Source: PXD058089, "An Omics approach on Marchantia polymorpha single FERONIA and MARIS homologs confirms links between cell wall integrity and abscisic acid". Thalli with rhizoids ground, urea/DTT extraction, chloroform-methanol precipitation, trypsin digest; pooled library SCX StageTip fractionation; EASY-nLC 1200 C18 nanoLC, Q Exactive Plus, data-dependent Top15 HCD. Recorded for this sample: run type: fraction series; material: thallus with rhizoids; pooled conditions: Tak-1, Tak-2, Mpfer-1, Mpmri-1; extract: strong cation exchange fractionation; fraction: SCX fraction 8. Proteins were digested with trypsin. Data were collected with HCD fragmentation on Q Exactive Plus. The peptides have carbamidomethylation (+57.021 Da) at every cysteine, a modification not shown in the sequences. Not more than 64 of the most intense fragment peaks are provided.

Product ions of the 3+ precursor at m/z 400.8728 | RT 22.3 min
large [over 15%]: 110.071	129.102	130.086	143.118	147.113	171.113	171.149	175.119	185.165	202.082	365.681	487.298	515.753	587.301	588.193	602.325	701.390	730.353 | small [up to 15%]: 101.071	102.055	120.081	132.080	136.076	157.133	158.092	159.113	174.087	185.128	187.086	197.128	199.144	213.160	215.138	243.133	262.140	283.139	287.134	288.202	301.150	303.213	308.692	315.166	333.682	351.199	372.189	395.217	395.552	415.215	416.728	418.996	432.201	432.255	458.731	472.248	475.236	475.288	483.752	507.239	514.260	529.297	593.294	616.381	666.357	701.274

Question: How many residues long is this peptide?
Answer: The peptide is 11 residues long.

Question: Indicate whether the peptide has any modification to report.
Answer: Yes, modified as follows: oxidation on M8.

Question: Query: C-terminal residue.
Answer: That is lysine (K).

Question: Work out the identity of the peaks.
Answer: imm. H = 110.07 | y1-H2O = 129.10 | y1-NH3 = 130.09 | a2 = 143.12 | y1 = 147.11 | b2 = 171.11 | y2 = 262.14 | internal-VNS-H2O = 283.14 | internal-VNS = 301.15 | y6-CH4SO²⁺ = 333.68 | y6²⁺ = 365.68 | b4 = 372.19 | y7²⁺ = 415.22 | y8²⁺ = 458.73 | y9-CH4SO²⁺ = 483.75 | y9-NH3²⁺ = 507.24 | y9²⁺ = 515.75 | y5-CH4SO = 529.30 | y5 = 593.29 | y6-CH4SO = 666.36 | y6 = 730.35

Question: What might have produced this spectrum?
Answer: AVNSVHAM[+15.9949]IDK
ID confidence: high, 99%
Alternatives: -

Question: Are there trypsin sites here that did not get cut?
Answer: Zero missed sites.

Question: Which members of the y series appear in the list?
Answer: y1, y2, y5, y6, y7, y8 and y9.

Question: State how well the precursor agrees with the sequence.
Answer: The expected m/z is 400.8729, making the error -0.2 ppm.